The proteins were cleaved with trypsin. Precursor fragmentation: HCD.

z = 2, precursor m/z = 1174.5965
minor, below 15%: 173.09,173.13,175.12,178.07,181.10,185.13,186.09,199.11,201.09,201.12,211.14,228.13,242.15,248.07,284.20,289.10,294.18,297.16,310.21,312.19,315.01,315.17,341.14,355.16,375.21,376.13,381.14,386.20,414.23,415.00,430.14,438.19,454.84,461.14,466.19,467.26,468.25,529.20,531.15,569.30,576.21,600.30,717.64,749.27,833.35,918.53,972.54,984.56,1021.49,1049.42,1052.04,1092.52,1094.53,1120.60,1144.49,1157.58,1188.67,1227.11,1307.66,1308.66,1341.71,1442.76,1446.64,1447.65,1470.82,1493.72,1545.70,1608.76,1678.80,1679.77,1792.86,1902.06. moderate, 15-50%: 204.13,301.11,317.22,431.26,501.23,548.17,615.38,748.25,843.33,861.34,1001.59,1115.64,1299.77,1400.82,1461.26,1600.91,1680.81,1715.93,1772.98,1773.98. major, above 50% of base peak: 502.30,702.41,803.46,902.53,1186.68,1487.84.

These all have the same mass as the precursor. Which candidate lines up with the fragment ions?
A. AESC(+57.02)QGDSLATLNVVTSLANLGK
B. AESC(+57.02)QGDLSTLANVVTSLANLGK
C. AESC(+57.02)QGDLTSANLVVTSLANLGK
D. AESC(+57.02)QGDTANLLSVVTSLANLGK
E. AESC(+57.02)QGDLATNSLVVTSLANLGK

B; AESC(+57.02)QGDLSTLANVVTSLANLGK. Ion types: b and y; matched: 19 for A, 24 for B, 21 for C, 17 for D and 19 for E.

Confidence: 99%
Interpreted peaks:
m/z 1186.68: y12
m/z 1487.84: y15
m/z 803.46: y8
m/z 902.53: y9
m/z 502.30: y5
m/z 702.41: y7
m/z 1115.64: y11
m/z 431.26: y4
m/z 1400.82: y14
m/z 1773.98: y18 13C
m/z 1299.77: y13
m/z 204.13: y2
m/z 1772.98: y18
m/z 861.34: b8
m/z 748.25: b7
m/z 317.22: y3
m/z 1001.59: y10
m/z 1600.91: y16
m/z 1715.93: y17
m/z 301.11: int QGD
m/z 615.38: y6
m/z 843.33: b8-H2O
m/z 376.13: int SC(+57.02)Q
m/z 186.09: int QG
m/z 461.14: int C(+57.02)QGD
m/z 1447.65: b14 13C
m/z 1144.49: b11-H2O
m/z 201.09: b2
m/z 1049.42: b10
m/z 1470.82: y15-NH3
m/z 1446.64: b14
m/z 1545.70: b15
m/z 576.21: b5
m/z 228.13: int NL
m/z 833.35: a8
m/z 414.23: y4-NH3
m/z 984.56: y10-NH3
m/z 248.07: int SC(+57.02)
m/z 289.10: int C(+57.02)Q
m/z 430.14: b4-H2O
m/z 173.09: a2
m/z 185.13: int LA
Likely co-fragmented peptide: SLNADVPEQLITPLVSLGHISMLAPDQFASPMK, charge 3, m/z 1173.95; its peaks: b2 201.12, b3 315.17, y3 375.21, b4 386.20, b5 501.23, b6 600.30